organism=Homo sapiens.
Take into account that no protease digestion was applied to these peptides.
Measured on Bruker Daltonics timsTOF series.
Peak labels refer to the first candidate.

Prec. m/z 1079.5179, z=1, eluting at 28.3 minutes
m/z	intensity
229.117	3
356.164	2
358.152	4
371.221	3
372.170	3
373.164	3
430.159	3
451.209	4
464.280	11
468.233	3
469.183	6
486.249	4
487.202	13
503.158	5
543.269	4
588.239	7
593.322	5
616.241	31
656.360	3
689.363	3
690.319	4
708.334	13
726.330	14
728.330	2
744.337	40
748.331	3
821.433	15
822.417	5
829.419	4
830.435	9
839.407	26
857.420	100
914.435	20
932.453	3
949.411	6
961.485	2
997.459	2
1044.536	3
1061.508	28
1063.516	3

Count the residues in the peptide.
9 residues long.

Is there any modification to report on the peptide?
The answer is no.

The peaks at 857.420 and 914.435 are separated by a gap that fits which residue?
Gap of 57.015 observed, consistent with residue mass 57.021 for glycine (G).

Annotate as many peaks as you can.
464.280 -> y4; 593.322 -> y5 +E; 708.334 -> y6 +D; 821.433 -> y7 +I; 372.170 -> b3 +EEI; 487.202 -> b4 +D; 616.241 -> b5 +E; 744.337 -> b6 +K; 857.420 -> b7 +I; 914.435 -> b8 +G; 932.453 -> y8-H2O; 469.183 -> b4-H2O; 726.330 -> b6-H2O; 839.407 -> b7-H2O; 588.239 -> a5; 829.419 -> a7; 1061.508 -> prec-H2O; 229.117 -> ID internal; 358.152 -> EID internal; 371.221 -> EKI internal; 373.164 -> DEK internal; 486.249 -> IDEK internal

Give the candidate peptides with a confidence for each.
EEIDEKIGF
Assignment confidence: firm, 99%
Also possible: -

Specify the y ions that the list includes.
y4, y5, y6 and y7.

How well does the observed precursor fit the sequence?
Theory gives m/z 1079.5255; the error is then -7.1 ppm.

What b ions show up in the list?
b3, b4, b5, b6, b7 and b8.

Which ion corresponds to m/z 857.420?
At m/z 857.420 the ion is b7, which denotes the first 7 residues (EEIDEKI), charge 1+.